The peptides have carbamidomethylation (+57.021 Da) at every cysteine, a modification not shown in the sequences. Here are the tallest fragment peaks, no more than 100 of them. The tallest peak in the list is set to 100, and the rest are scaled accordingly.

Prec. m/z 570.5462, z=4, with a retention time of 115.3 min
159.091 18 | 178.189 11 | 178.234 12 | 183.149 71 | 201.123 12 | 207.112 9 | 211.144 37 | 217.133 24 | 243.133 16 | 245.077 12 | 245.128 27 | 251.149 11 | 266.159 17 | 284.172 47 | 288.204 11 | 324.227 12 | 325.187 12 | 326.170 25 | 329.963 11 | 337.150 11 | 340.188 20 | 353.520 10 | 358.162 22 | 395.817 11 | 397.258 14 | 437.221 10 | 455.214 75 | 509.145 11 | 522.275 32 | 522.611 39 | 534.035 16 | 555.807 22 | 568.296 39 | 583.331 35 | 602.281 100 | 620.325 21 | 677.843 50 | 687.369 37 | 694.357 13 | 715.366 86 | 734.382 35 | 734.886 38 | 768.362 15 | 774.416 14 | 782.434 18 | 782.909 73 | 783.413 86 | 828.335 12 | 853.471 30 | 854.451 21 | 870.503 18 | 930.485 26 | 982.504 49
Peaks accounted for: 159.091 W immonium; 183.149 int(PL-CO); 211.144 int(PL); 217.133 a2; 243.133 int(LE); 245.077 int(ED); 245.128 b2; 251.149 int(LH); 266.159 y2-H2O; 284.172 y2; 324.227 int(IPL); 326.170 int(DIP); 340.188 int(PLE); 358.162 int(LED); 397.258 y3; 455.214 int(PLED); 522.275 y13³⁺; 522.611 y13³⁺ 13C; 555.807 y9²⁺; 568.296 int(PLEDI); 583.331 y4; 602.281 b5; 620.325 y10²⁺; 677.843 y11²⁺; 687.369 a6; 694.357 y5-NH3; 715.366 b6; 734.382 y12²⁺; 734.886 y12²⁺ 13C; 782.434 y6; 782.909 y13²⁺; 783.413 y13²⁺ 13C; 853.471 y7; 982.504 y8
Proposed sequence: FPLEDIPLDEKEAAQWLHK
Confidence: 99%
Modified residues: none | Chemical formula: C106H159N25O31 | Precursor error: -3.4 ppm | Cleavages seen: 13 of 18 | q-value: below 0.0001 | From protein: 1-acyl-sn-glycerol-3-phosphate acyltransferase gamma (AGPAT3, Q9NRZ7) | Position in protein: 258-276 | Precursor neutral mass: 2278.156 Da | Residues whose order the peaks leave open: F1-P2, L3-D5, A14-Q15, H18-K19

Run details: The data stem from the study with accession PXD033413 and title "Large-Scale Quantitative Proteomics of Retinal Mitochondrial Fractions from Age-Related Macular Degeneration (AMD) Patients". Sample: Homo sapiens. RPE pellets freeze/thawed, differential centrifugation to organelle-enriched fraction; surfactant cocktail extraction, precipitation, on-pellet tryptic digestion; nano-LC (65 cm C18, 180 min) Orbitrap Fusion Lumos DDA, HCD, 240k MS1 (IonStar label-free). Conditions of this sample: material: retinal pigment epithelium, organelle-enriched fraction; clinical group: early AMD (Minnesota Grading System stage 2). The peptides result from digestion with trypsin. What were the spectra measured on? Orbitrap Fusion Lumos.